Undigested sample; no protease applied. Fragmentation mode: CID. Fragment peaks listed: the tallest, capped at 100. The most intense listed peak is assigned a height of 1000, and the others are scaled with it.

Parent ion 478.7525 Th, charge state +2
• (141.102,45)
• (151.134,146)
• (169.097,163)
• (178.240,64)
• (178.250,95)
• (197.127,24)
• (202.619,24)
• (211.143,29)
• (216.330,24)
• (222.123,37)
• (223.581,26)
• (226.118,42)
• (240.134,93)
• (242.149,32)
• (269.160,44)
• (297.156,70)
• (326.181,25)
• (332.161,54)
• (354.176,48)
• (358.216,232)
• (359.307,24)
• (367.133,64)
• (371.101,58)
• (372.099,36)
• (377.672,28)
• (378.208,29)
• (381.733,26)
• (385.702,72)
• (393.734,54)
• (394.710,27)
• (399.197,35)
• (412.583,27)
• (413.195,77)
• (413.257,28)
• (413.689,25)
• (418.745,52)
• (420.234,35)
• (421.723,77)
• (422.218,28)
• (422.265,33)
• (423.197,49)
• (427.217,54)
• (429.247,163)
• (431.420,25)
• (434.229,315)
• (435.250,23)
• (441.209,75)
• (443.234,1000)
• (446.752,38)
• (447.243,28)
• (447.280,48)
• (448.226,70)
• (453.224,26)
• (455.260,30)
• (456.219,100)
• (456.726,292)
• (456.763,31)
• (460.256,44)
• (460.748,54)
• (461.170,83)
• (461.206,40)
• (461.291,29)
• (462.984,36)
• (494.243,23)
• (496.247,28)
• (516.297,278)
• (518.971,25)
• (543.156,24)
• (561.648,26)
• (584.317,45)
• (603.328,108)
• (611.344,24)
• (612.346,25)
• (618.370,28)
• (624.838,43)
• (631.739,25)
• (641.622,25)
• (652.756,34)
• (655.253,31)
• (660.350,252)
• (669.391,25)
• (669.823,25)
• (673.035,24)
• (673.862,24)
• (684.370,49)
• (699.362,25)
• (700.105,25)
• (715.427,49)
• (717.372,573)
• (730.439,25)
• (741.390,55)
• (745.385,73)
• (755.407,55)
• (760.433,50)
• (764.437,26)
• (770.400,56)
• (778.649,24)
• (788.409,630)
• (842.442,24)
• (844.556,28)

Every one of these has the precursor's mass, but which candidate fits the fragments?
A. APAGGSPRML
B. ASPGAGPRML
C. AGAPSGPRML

Select A (APAGGSPRML). Ion matches (b and y): 12 for A, 3 for B and 5 for C.

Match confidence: 0.99
Explained peaks: [(443.234, "y9^2"), (788.409, "y8"), (717.372, "y7"), (434.229, "y9-H2O^2"), (516.297, "y4"), (660.350, "y6"), (169.097, "b2"), (603.328, "y5"), (240.134, "b3"), (441.209, "b6"), (385.702, "y8-H2O^2"), (297.156, "b4"), (770.400, "y8-H2O"), (423.197, "b6-H2O"), (354.176, "b5"), (141.102, "a2"), (269.160, "a4"), (226.118, "int PAG"), (222.123, "b3-H2O"), (394.710, "y8^2"), (699.362, "y7-H2O"), (326.181, "a5")]